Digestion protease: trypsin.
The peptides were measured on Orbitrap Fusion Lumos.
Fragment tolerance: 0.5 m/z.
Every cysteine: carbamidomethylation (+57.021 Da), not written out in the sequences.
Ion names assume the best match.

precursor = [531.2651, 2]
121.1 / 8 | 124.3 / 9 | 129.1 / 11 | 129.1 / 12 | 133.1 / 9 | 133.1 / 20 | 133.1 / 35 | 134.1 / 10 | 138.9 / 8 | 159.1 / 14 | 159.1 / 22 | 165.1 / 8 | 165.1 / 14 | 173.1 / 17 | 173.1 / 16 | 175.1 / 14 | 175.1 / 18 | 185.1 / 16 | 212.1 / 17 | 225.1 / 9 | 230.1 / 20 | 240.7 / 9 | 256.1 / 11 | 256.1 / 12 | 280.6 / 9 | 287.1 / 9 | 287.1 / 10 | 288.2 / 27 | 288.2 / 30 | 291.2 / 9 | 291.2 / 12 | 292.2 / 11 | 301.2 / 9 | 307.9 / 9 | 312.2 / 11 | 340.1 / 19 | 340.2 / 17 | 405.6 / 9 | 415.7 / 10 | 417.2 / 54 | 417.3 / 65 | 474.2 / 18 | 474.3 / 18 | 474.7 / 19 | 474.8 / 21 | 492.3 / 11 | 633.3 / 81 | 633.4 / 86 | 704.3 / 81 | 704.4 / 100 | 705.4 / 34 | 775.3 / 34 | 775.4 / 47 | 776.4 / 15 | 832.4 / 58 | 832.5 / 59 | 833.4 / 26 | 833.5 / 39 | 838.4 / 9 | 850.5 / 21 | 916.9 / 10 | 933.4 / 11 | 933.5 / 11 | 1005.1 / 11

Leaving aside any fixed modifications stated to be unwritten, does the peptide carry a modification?
None.

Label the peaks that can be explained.
y1: 175.1
y2: 288.2
y3: 417.3
y5: 633.4
y6: 704.4
y7: 775.4
y8: 832.5
y9: 933.4
b2: 129.1
b3: 230.1
b4: 287.1
b3-H2O: 212.1
b5-H2O: 340.1
y6 isotope: 705.4
y7 isotope: 776.4
y8 isotope: 833.4

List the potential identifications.
GATGAATDELR, 99%

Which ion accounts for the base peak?
The peak at m/z 704.4 belongs to y6, i.e. the last 6 residues (ATDELR), charge 1+.